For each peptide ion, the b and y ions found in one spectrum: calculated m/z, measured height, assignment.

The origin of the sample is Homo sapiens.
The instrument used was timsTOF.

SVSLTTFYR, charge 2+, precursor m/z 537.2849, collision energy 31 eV
```
(485.251 100%) = y3,
(586.298 23%) = y4,
(687.346 79%) = y5,
(800.430 35%) = y6,
(887.462 35%) = y7,
(899.451 30%) = b8
```

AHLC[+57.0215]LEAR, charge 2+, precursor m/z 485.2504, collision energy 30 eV
```
(209.103 47%) = b2,
(322.187 60%) = b3,
(375.199 74%) = y3,
(482.218 64%) = b4,
(488.283 47%) = y4,
(595.302 54%) = b5,
(648.313 100%) = y5,
(724.345 34%) = b6,
(761.397 66%) = y6,
(898.456 35%) = y7
```

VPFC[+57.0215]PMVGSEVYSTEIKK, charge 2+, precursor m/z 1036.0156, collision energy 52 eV
```
(344.197 100%) = b3,
(504.228 47%) = b4,
(732.321 95%) = b6,
(831.389 79%) = b7,
(868.477 59%) = y7,
(1104.485 59%) = b10,
(1183.620 8%) = y10,
(1203.554 44%) = b11,
(1240.642 43%) = y11,
(1339.710 26%) = y12
```

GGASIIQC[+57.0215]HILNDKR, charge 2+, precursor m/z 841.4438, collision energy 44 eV
```
(273.119 85%) = b4,
(303.214 100%) = y2,
(386.203 17%) = b5,
(418.241 47%) = y3,
(499.287 61%) = b6,
(532.284 56%) = y4,
(627.346 39%) = b7,
(758.452 53%) = y6,
(895.511 36%) = y7,
(924.436 50%) = b9,
(1037.520 50%) = b10,
(1296.684 74%) = y10,
(1379.674 49%) = b13
```

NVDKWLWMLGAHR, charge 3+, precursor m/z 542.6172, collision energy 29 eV
```
(329.146 100%) = b3,
(383.215 44%) = y3,
(440.236 65%) = y4,
(553.320 42%) = y5,
(585.305 69%) = y9^2,
(684.361 27%) = y6,
(756.401 63%) = y12^2,
(756.404 80%) = b6,
(870.440 69%) = y7,
(942.483 55%) = b7,
(983.524 75%) = y8,
(1073.524 29%) = b8
```

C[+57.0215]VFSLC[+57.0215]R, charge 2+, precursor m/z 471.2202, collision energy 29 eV
```
(260.106 40%) = b2,
(335.150 39%) = y2,
(448.234 53%) = y3,
(535.266 69%) = y4,
(607.291 30%) = b5,
(682.334 100%) = y5,
(781.403 30%) = y6
```

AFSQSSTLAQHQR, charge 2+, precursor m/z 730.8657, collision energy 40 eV
```
(434.203 100%) = b4,
(440.236 53%) = y3,
(521.235 35%) = b5,
(568.295 18%) = y4,
(608.267 42%) = b6,
(639.332 64%) = y5,
(709.315 33%) = b7,
(752.416 75%) = y6,
(822.399 34%) = b8,
(853.464 30%) = y7,
(940.496 29%) = y8,
(1027.528 44%) = y9,
(1242.619 26%) = y11
```

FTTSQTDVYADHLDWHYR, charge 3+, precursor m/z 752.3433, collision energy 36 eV
```
(338.182 43%) = y2,
(445.219 34%) = y6^2,
(475.241 41%) = y3,
(565.262 22%) = b5,
(571.262 47%) = y8^2,
(606.781 33%) = y9^2,
(661.320 21%) = y4,
(688.313 52%) = y10^2,
(737.847 39%) = y11^2,
(740.341 52%) = b13^2,
(776.347 34%) = y5,
(795.360 62%) = y12^2,
(845.884 100%) = y13^2,
(889.432 25%) = y6,
(909.913 22%) = y14^2,
(953.429 39%) = y15^2,
(1003.953 75%) = y16^2,
(1026.490 5%) = y7,
(1054.477 35%) = y17^2
```

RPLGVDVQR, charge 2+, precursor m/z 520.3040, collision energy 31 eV
```
(303.178 36%) = y2,
(402.246 42%) = y3,
(517.273 27%) = y4,
(616.341 24%) = y5,
(638.362 100%) = b6,
(673.363 42%) = y6,
(737.430 60%) = b7,
(786.447 42%) = y7,
(865.489 41%) = b8,
(883.500 20%) = y8
```

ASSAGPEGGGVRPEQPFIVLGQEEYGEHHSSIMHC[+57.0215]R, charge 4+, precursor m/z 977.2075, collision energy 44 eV
```
(603.249 34%) = y4,
(716.333 27%) = y5,
(803.365 56%) = y6,
(812.889 100%) = b17^2,
(1027.456 53%) = y8,
(1141.526 89%) = y19^2
```

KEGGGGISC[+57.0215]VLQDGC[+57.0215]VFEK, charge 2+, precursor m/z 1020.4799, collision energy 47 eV
```
(258.145 31%) = b2,
(276.155 43%) = y2,
(315.166 38%) = b3,
(423.224 52%) = y3,
(429.209 55%) = b5,
(599.315 82%) = b7,
(686.347 47%) = b8,
(739.344 100%) = y6,
(846.377 55%) = b9,
(854.371 52%) = y7,
(945.446 40%) = b10,
(982.430 36%) = y8,
(1058.530 44%) = b11,
(1095.514 18%) = y9,
(1186.589 39%) = b12,
(1301.615 30%) = b13,
(1354.613 18%) = y11,
(1358.637 22%) = b14,
(1441.645 23%) = y12
```